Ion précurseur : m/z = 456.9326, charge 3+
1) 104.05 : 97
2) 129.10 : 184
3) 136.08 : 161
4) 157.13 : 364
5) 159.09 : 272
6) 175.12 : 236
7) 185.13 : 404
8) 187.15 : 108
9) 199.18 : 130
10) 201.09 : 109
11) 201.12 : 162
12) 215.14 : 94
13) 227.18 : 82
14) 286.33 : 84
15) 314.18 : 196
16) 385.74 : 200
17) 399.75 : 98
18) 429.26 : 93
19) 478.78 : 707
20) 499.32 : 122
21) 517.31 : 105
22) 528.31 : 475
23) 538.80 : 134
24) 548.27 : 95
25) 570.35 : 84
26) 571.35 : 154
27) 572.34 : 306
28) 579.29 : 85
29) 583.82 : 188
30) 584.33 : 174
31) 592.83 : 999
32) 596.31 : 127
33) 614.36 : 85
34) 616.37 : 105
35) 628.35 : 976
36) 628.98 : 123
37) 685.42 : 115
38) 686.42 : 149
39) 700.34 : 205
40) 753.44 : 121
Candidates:
1. LAEVWSLAPARR [0.99]
Modified residues: none
Matched intensity: 64%
Species: Acididesulfobacillus acetoxydans
Precursor neutral mass: 1367.776 Da
Residues the ladder does not order: S6-L7, P9-R11
Labelled peaks: 157.13 (a2), 159.09 (immonium W), 175.12 (y1), 185.13 (b2), 201.09 (AE internal), 201.12 (SL internal), 314.18 (b3), 385.74 (y7++), 478.78 (y8++), 499.32 (y4), 528.31 (y9++), 570.35 (y5), 583.82 (y10-H2O++), 592.83 (y10++), 628.35 (y11++), 753.44 (y7-NH3)

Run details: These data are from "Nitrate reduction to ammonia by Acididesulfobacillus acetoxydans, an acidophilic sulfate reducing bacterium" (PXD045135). Material from Acididesulfobacillus acetoxydans was analysed. Cells sonicated, proteins reduced, alkylated, captured by protein aggregation capture, trypsin digested, C8 cleanup; nanoLC EASY-nLC1000 C18 50 min gradient, Orbitrap Exploris 480 DDA, MaxQuant LFQ. Experimental condition: strain: DSM 29876; material: cells; medium: anoxic basal medium with glycerol and yeast extract; time: mid-exponential phase; treatment: nitrate as electron acceptor (20 mM nitrate). Protease: trypsin. Peptides were fragmented with HCD and the spectra were recorded on Orbitrap Exploris 480.